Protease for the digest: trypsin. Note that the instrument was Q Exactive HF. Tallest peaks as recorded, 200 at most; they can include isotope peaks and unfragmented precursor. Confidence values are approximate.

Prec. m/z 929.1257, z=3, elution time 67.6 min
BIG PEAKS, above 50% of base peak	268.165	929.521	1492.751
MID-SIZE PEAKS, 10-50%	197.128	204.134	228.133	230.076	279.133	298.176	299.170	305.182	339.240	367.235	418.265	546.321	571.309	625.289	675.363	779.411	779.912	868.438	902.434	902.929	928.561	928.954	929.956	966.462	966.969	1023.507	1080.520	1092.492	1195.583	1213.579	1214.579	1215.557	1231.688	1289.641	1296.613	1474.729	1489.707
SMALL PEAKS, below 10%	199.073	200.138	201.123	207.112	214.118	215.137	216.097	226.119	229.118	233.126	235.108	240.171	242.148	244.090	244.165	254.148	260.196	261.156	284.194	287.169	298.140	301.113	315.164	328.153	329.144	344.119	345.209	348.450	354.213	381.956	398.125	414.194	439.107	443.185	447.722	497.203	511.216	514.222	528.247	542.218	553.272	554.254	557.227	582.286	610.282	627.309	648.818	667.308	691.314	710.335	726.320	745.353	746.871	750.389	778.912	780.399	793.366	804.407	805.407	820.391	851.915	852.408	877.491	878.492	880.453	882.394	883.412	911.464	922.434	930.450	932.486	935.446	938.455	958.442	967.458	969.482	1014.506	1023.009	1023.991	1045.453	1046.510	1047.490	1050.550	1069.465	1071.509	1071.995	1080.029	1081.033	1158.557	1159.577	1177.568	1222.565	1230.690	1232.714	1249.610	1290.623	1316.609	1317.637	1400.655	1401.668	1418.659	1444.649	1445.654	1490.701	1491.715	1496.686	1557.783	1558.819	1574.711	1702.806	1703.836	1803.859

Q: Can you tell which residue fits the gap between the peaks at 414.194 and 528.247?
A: The two peaks differ by 114.053; this matches asparagine (N), residue mass 114.043.

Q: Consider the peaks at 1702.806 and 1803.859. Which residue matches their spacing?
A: Difference 101.053, in line with threonine (T) (residue mass 101.048).

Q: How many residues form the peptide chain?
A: 28 amino acid residues.

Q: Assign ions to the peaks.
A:
- 204.134: y2
- 305.182: y3
- 418.265: y4
- 546.321: y6
- 675.363: y7
- 804.407: y8
- 1289.641: y12
- 1418.659: y13
- 1489.707: y14
- 745.353: y14++
- 1702.806: y17
- 851.915: y17++
- 1803.859: y18
- 902.434: y18++
- 966.462: y20++
- 1023.009: y21++
- 1080.029: y22++
- 299.170: b3
- 414.194: b4
- 528.247: b5
- 627.309: b6
- 911.464: b9
- 287.169: y3-H2O
- 201.123: y4-NH3++
- 1158.557: y11-NH3
- 1400.655: y13-H2O
- 1014.506: y21-NH3++
- 1071.509: y22-NH3++
- 1177.568: y24-H2O++
- 511.216: b5-NH3
- 610.282: b6-NH3
- 1047.490: b21-NH3++
- 214.118: internal-GGV
- 216.097: internal-TGG
- 228.133: internal-GVA
- 242.148: internal-LGA
- 301.113: internal-AND
- 315.164: internal-TGGV
- 329.144: internal-DNV
- 344.119: internal-NDN
- 443.185: internal-NDNV
- 805.407: y8 isotope
- 902.929: y18++ isotope
- 966.969: y20++ isotope
- 1023.507: y21++ isotope
- 1401.668: y13-H2O isotope
- 1490.701: y14 isotope
- 1491.715: y14 2nd isotope

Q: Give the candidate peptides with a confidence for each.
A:
1. IANDNVNLGATGGVAENENKEEGALTGK - 0.99